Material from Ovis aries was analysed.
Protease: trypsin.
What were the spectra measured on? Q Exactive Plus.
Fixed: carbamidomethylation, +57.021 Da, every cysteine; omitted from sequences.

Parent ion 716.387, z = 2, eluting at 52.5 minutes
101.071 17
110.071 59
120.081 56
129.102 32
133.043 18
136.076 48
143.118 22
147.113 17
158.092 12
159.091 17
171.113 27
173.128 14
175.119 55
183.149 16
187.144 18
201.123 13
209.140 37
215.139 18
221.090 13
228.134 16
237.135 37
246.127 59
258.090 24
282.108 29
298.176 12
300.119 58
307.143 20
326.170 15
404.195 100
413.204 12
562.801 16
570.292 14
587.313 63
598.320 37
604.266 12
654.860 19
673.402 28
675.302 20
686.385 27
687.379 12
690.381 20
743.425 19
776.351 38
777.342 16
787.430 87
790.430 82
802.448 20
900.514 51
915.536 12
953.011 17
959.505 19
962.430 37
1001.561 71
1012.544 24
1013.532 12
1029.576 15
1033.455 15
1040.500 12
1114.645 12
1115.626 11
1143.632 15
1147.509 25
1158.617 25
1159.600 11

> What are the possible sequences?
DTTLTITVPEVSR [confident, 99%]

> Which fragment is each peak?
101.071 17 n/a
110.071 59 n/a
120.081 56 n/a
129.102 32 n/a
133.043 18 n/a
136.076 48 n/a
143.118 22 n/a
147.113 17 n/a
158.092 12 y1-NH3+
159.091 17 n/a
171.113 27 n/a
173.128 14 n/a
175.119 55 y1+
183.149 16 n/a
187.144 18 n/a
201.123 13 n/a
209.140 37 n/a
215.139 18 n/a
221.090 13 n/a
228.134 16 n/a
237.135 37 n/a
246.127 59 n/a
258.090 24 n/a
282.108 29 n/a
298.176 12 int TVP
300.119 58 b3-H2O+
307.143 20 n/a
326.170 15 int VPE
404.195 100 n/a
413.204 12 b4-H2O+
562.801 16 n/a
570.292 14 y5-NH3+
587.313 63 y5+
598.320 37 n/a
604.266 12 n/a
654.860 19 n/a
673.402 28 n/a
675.302 20 n/a
686.385 27 y6+
687.379 12 n/a
690.381 20 n/a
743.425 19 n/a
776.351 38 n/a
777.342 16 n/a
787.430 87 y7+
790.430 82 n/a
802.448 20 n/a
900.514 51 y8+
915.536 12 n/a
953.011 17 n/a
959.505 19 n/a
962.430 37 n/a
1001.561 71 y9+
1012.544 24 n/a
1013.532 12 n/a
1029.576 15 n/a
1033.455 15 n/a
1040.500 12 n/a
1114.645 12 y10+
1115.626 11 n/a
1143.632 15 n/a
1147.509 25 n/a
1158.617 25 n/a
1159.600 11 n/a
Likely co-fragmented peptide: GLINAWTAAENDR/2 at m/z 715.86, with b2+ 171.113, y5+ 604.266, y6+ 675.302, y7+ 776.351, y8+ 962.430, y10+ 1147.509